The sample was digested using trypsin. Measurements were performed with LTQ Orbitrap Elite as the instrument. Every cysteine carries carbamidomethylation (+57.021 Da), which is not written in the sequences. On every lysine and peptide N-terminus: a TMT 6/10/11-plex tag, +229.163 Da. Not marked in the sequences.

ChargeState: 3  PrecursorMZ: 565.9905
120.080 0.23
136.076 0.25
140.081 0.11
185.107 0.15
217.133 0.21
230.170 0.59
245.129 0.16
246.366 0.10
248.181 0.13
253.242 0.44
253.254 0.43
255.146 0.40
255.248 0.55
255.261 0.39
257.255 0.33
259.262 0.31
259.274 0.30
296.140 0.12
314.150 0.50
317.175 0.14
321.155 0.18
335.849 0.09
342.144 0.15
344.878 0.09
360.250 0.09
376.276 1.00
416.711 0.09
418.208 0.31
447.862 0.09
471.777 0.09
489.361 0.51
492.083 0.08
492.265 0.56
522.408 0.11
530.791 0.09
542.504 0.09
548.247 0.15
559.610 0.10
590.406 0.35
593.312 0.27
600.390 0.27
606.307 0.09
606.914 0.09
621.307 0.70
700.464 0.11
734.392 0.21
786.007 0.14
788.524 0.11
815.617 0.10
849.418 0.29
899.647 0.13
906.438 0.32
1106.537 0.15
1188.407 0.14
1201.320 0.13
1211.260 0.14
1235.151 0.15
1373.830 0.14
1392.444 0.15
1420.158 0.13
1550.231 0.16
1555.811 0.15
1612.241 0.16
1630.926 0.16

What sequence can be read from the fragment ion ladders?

The neutral mass is 1694.950 Da for the 3+ precursor at m/z 565.9905.

Reading from the C-terminal end, the y series starts at water plus a proton (19.018):
y1 376.276: +357.258 = K(+229.16)
y2 489.361: +113.085 = L/I
y3 590.406: +101.045 = T
Final y -> MH+: 1105.55 = an open gap

Starting from a proton (1.007), the b series reads from the N-terminus:
b2 492.265: +491.258 = possibly D + F, or M + M, after taking off the terminal +229.16 (order not shown)
b3 621.307: +129.042 = E
b4 734.392: +113.085 = L/I
b5 849.418: +115.026 = D
b6 906.438: +57.020 = G

Given the precursor mass, the b ion at 906.438 and the y ion at 590.406 break bonds that are 200.12 apart: possibly L/I + S, or T + V (order not shown)

These steps get as far as <491.258>ELDG<200.12>TLK, leaving the gaps open. Read L as L or I.

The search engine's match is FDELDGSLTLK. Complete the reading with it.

The gap of 491.258 is [TMT6plex]-FD, calculated 491.258.
The gap of 200.12 is SL, calculated 200.116.
The peptide's calculated mass is 1694.950 Da.

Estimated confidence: 99%
Assigned peaks: immonium F (120.080) | tag ion (230.170) | y1 (376.276) | y2 (489.361) | b2 (492.265) | y3 (590.406) | a3 (593.312) | b3 (621.307) | b4 (734.392) | b5 (849.418) | b6 (906.438)